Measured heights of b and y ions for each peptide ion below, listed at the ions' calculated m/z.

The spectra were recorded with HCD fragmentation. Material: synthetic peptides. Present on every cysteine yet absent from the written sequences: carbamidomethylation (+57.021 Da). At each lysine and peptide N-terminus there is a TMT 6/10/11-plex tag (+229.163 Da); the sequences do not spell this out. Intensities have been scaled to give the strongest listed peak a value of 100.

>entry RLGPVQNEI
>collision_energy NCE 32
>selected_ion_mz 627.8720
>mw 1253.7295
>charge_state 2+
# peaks
132.102 Th / 3 <y1>
261.145 Th / 1 <y2>
327.218 Th / 1 <b4++>
375.187 Th / 4 <y3>
376.753 Th / 7 <b5++>
386.271 Th / 10 <b1>
440.782 Th / 23 <b6++>
497.803 Th / 31 <b7++>
499.355 Th / 2 <b2>
503.246 Th / 3 <y4>
556.377 Th / 5 <b3>
562.325 Th / 100 <b8++>
653.430 Th / 1 <b4>
699.367 Th / 2 <y6>
752.498 Th / 10 <b5>
756.389 Th / 2 <y7>
869.473 Th / 2 <y8>
880.557 Th / 9 <b6>
994.600 Th / 3 <b7>
1123.642 Th / 2 <b8>
$$$$

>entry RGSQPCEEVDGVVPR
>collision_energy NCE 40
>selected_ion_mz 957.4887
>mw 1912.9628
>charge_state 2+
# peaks
175.119 Th / 18 <y1>
272.172 Th / 33 <y2>
371.240 Th / 5 <y3>
386.271 Th / 10 <b1>
443.293 Th / 2 <b2>
470.309 Th / 2 <y4>
522.758 Th / 6 <b7++>
527.330 Th / 100 <y5>
530.325 Th / 8 <b3>
587.280 Th / 21 <b8++>
636.814 Th / 4 <b9++>
642.357 Th / 8 <y6>
658.383 Th / 8 <b4>
694.327 Th / 20 <b10++>
722.838 Th / 29 <b11++>
741.425 Th / 6 <y7>
772.372 Th / 6 <b12++>
821.906 Th / 1 <b13++>
870.468 Th / 6 <y8>
999.511 Th / 5 <y9>
1044.509 Th / 5 <b7>
1159.541 Th / 2 <y10>
1173.552 Th / 8 <b8>
1256.594 Th / 12 <y11>
1272.620 Th / 2 <b9>
1387.647 Th / 24 <b10>
1444.669 Th / 5 <b11>
1471.685 Th / 1 <y13>
1528.706 Th / 6 <y14>
1543.737 Th / 3 <b12>
1642.806 Th / 2 <b13>
$$$$

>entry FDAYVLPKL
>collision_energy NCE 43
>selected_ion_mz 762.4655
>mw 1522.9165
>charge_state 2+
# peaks
377.239 Th / 17 <b1>
489.360 Th / 9 <y2>
492.266 Th / 78 <b2>
563.303 Th / 51 <b3>
586.413 Th / 100 <y3>
696.918 Th / 3 <b8++>
699.497 Th / 21 <y4>
726.366 Th / 80 <b4>
798.565 Th / 5 <y5>
825.434 Th / 52 <b5>
938.518 Th / 18 <b6>
961.628 Th / 2 <y6>
1032.666 Th / 3 <y7>
$$$$

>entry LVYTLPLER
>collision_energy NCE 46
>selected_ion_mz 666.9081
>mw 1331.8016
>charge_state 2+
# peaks
175.119 Th / 100 <y1>
304.162 Th / 9 <y2>
343.254 Th / 88 <b1>
417.246 Th / 3 <y3>
442.323 Th / 63 <b2>
514.298 Th / 29 <y4>
605.386 Th / 45 <b3>
627.382 Th / 8 <y5>
706.434 Th / 40 <b4>
728.430 Th / 6 <y6>
819.518 Th / 9 <b5>
891.493 Th / 7 <y7>
990.562 Th / 6 <y8>
$$$$

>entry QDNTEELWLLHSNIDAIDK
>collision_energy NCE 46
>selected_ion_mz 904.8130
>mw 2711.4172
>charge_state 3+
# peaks
358.229 Th / 21 <b1>
376.276 Th / 69 <y1>
473.256 Th / 47 <b2>
491.303 Th / 23 <y2>
587.299 Th / 23 <b3>
604.387 Th / 10 <y3>
675.424 Th / 18 <y4>
688.346 Th / 23 <b4>
790.451 Th / 13 <y5>
817.389 Th / 43 <b5>
903.535 Th / 2 <y6>
946.432 Th / 100 <b6>
1017.578 Th / 3 <y7>
1059.516 Th / 47 <b7>
1104.610 Th / 2 <y8>
1245.595 Th / 6 <b8>
1358.679 Th / 2 <b9>
$$$$

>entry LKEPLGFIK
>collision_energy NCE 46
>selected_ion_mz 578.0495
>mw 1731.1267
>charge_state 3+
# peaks
343.254 Th / 23 <b1>
350.760 Th / 14 <b2++>
376.276 Th / 100 <y1>
415.281 Th / 35 <b3++>
463.807 Th / 16 <b4++>
489.360 Th / 27 <y2>
520.349 Th / 10 <b5++>
548.860 Th / 23 <b6++>
622.394 Th / 9 <b7++>
636.428 Th / 6 <y3>
693.450 Th / 28 <y4>
700.512 Th / 6 <b2>
806.534 Th / 4 <y5>
829.555 Th / 8 <b3>
903.586 Th / 17 <y6>
1032.629 Th / 3 <y7>
$$$$

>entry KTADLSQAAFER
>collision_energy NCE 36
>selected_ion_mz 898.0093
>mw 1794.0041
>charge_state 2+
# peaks
175.119 Th / 67 <y1>
304.162 Th / 6 <y2>
451.230 Th / 7 <y3>
522.267 Th / 8 <y4>
537.832 Th / 5 <b6++>
587.428 Th / 34 <b1>
593.304 Th / 10 <y5>
601.861 Th / 38 <b7++>
637.379 Th / 54 <b8++>
672.898 Th / 46 <b9++>
688.476 Th / 9 <b2>
721.363 Th / 5 <y6>
746.432 Th / 10 <b10++>
759.513 Th / 7 <b3>
808.395 Th / 9 <y7>
810.953 Th / 16 <b11++>
874.540 Th / 83 <b4>
921.479 Th / 100 <y8>
987.624 Th / 10 <b5>
1036.506 Th / 9 <y9>
1074.656 Th / 9 <b6>
1107.543 Th / 12 <y10>
1202.714 Th / 13 <b7>
1208.591 Th / 28 <y11>
1273.752 Th / 12 <b8>
1344.789 Th / 15 <b9>
1491.857 Th / 5 <b10>
1620.900 Th / 23 <b11>
$$$$

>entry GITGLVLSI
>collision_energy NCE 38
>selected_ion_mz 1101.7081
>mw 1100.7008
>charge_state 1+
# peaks
219.134 Th / 2 <y2>
287.192 Th / 31 <b1>
400.276 Th / 33 <b2>
501.323 Th / 26 <b3>
558.345 Th / 85 <b4>
671.429 Th / 100 <b5>
770.497 Th / 53 <b6>
883.581 Th / 14 <b7>
970.613 Th / 5 <b8>
$$$$

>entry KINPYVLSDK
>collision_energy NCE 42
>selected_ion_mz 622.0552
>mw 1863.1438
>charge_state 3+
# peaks
294.218 Th / 20 <b1++>
350.760 Th / 14 <b2++>
376.276 Th / 47 <y1>
407.781 Th / 100 <b3++>
456.308 Th / 31 <b4++>
491.303 Th / 12 <y2>
537.839 Th / 37 <b5++>
578.335 Th / 36 <y3>
587.373 Th / 7 <b6++>
587.428 Th / 11 <b1>
643.915 Th / 2 <b7++>
691.419 Th / 34 <y4>
700.512 Th / 5 <b2>
790.487 Th / 16 <y5>
814.555 Th / 17 <b3>
953.551 Th / 3 <y6>
1050.603 Th / 7 <y7>
1074.671 Th / 3 <b5>
1164.646 Th / 1 <y8>
1173.740 Th / 2 <b6>
$$$$

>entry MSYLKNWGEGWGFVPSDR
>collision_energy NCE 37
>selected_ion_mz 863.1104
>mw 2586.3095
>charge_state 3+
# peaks
175.119 Th / 100 <y1>
290.146 Th / 3 <y2>
361.211 Th / 31 <b1>
377.178 Th / 6 <y3>
448.243 Th / 16 <b2>
474.231 Th / 69 <y4>
541.328 Th / 23 <b5++>
573.299 Th / 10 <y5>
598.349 Th / 30 <b6++>
611.306 Th / 23 <b3>
691.389 Th / 14 <b7++>
719.899 Th / 16 <b8++>
724.390 Th / 18 <b4>
777.389 Th / 19 <y7>
784.421 Th / 19 <b9++>
812.932 Th / 26 <b10++>
905.971 Th / 4 <b11++>
932.471 Th / 5 <y14++>
934.482 Th / 32 <b12++>
963.468 Th / 5 <y8>
989.013 Th / 4 <y15++>
1008.016 Th / 15 <b13++>
1020.490 Th / 24 <y9>
1057.550 Th / 4 <b14++>
1114.060 Th / 5 <y17++>
1206.554 Th / 21 <y11>
1207.106 Th / 6 <b17++>
1392.633 Th / 6 <y12>
1506.676 Th / 5 <y13>
$$$$

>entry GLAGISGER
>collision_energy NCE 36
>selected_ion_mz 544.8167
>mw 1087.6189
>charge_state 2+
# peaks
175.119 Th / 100 <y1>
287.192 Th / 27 <b1>
304.162 Th / 1 <y2>
361.183 Th / 9 <y3>
400.276 Th / 36 <b2>
448.215 Th / 11 <y4>
471.313 Th / 30 <b3>
528.334 Th / 85 <b4>
561.299 Th / 5 <y5>
618.321 Th / 22 <y6>
641.418 Th / 57 <b5>
689.358 Th / 32 <y7>
728.450 Th / 39 <b6>
785.472 Th / 32 <b7>
802.442 Th / 15 <y8>
914.514 Th / 50 <b8>
$$$$

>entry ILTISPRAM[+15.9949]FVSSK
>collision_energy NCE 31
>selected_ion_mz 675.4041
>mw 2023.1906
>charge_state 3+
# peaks
343.254 Th / 100 <b1>
376.276 Th / 32 <y1>
456.338 Th / 37 <b2>
463.308 Th / 28 <y2>
505.832 Th / 26 <b7++>
541.350 Th / 8 <b8++>
550.340 Th / 76 <y3>
557.386 Th / 23 <b3>
614.868 Th / 8 <b9++>
649.408 Th / 49 <y4>
677.871 Th / 13 <y10++>
734.413 Th / 11 <y11++>
757.502 Th / 51 <b5>
781.452 Th / 6 <b12++>
784.937 Th / 39 <y12++>
796.477 Th / 31 <y5>
841.479 Th / 99 <y13++>
1014.549 Th / 8 <y7>
$$$$

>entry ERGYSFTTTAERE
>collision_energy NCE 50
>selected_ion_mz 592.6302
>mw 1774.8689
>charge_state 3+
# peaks
148.060 Th / 40 <y1>
258.161 Th / 57 <b2++>
286.671 Th / 22 <b3++>
304.162 Th / 100 <y2>
359.213 Th / 62 <b1>
368.203 Th / 11 <b4++>
411.719 Th / 56 <b5++>
433.204 Th / 22 <y3>
485.253 Th / 32 <b6++>
504.241 Th / 52 <y4>
515.314 Th / 8 <b2>
535.777 Th / 27 <b7++>
586.301 Th / 21 <b8++>
605.289 Th / 54 <y5>
636.825 Th / 13 <b9++>
706.337 Th / 40 <y6>
735.399 Th / 10 <b4>
807.384 Th / 33 <y7>
822.431 Th / 11 <b5>
954.453 Th / 8 <y8>
1070.547 Th / 6 <b7>
$$$$